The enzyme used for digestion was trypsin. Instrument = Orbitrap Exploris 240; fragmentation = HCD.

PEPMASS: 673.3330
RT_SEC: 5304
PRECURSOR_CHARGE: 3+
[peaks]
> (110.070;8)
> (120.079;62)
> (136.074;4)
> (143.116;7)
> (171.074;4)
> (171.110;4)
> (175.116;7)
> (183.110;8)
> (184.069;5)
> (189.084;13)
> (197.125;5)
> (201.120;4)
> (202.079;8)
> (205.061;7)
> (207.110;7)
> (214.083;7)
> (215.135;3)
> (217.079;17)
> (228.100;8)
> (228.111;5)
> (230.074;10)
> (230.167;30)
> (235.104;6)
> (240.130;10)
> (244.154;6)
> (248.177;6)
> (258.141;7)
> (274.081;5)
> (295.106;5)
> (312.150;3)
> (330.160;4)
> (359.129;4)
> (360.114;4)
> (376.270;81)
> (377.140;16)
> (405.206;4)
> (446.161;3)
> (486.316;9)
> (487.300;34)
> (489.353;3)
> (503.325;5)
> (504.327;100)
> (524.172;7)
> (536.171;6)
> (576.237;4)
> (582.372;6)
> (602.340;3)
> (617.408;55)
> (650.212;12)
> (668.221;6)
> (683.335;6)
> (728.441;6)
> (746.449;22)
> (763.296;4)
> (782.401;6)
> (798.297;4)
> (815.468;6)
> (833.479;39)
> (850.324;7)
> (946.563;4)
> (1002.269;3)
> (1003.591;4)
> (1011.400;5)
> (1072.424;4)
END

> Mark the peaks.
376.270 is y1, 504.327 is y2, 617.408 is y3, 746.449 is y4, 833.479 is y5, 946.563 is y6, 1003.591 is y7, 230.074 is b2, 377.140 is b3, 524.172 is b4, 668.221 is b6, 1072.424 is b10, 486.316 is y2-18, 487.300 is y2-17, 244.154 is y2-17^2+, 728.441 is y4-18, 815.468 is y5-18, 359.129 is b3-18, 360.114 is b3-17, 650.212 is b6-18, 763.296 is b7-18, 850.324 is b8-18, 202.079 is a2, 143.116 is GI-28 internal, 171.110 is GI internal, 183.110 is SL-18 internal, 189.084 is SE-28 internal, 201.120 is SL internal, 205.061 is M(ox)G internal, 207.110 is SF-28 internal, 217.079 is SE internal, 235.104 is SF internal, 240.130 is GSL-18 internal, 258.141 is GSL internal, 295.106 is FM(ox) internal, 312.150 is ISE-18 internal, 330.160 is ISE internal, 405.206 is LSFG internal, 120.079 is Imm-F, 230.167 is intact tag

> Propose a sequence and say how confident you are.
NDFM(ox)GSLSFGISELQK(tmt) - firm, 99%

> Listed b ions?
b2, b3, b4, b6 and b10.

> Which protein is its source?
Protein kinase C beta type (Prkcb, P68404), residues 253 to 268.

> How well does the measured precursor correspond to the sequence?
The calculated m/z comes out at 673.3416, for an error of -12.8 ppm.